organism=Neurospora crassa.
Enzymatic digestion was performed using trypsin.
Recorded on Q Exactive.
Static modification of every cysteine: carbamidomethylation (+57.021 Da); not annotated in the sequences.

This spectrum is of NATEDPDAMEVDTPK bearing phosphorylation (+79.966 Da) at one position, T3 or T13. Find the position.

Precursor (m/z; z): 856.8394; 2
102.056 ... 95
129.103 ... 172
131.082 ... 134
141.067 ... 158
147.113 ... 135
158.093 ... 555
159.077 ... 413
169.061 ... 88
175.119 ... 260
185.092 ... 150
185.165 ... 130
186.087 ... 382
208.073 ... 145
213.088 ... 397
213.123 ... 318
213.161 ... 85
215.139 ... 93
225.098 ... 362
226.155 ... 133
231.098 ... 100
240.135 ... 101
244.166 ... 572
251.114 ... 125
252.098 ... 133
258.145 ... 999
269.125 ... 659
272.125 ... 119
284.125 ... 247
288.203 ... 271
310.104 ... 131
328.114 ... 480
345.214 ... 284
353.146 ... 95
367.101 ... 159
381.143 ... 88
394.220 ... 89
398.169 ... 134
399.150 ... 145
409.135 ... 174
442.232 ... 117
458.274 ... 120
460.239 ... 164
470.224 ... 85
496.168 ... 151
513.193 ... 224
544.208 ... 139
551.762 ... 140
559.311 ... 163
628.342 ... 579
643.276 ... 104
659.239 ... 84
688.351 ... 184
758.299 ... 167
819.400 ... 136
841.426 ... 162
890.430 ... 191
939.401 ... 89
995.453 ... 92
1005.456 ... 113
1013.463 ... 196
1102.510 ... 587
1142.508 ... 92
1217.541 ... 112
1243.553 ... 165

y3 at 345.214, y8 at 890.430 and y10 at 1102.510 will fit T3 but will not fit T13. It is on T3, making the peptide NAT(+79.97)EDPDAMEVDTPK.

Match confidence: confident
Labelled peaks:
  102.056 imm E
  129.103 y1-H2O
  147.113 y1
  158.093 a2
  169.061 b2-NH3
  186.087 b2
  226.155 y2-H2O
  244.166 y2
  269.125 b3-H3PO4
  284.125 PDA internal
  328.114 DPD internal
  345.214 y3
  367.101 b3
  398.169 b4-H3PO4
  399.150 DPDA internal
  442.232 y4-H2O
  460.239 y4
  513.193 b5-H3PO4
  544.208 PDAME internal
  551.762 y10++
  559.311 y5
  643.276 PDAMEV internal
  688.351 y6
  819.400 y7
  890.430 y8
  1005.456 y9
  1102.510 y10
  1217.541 y11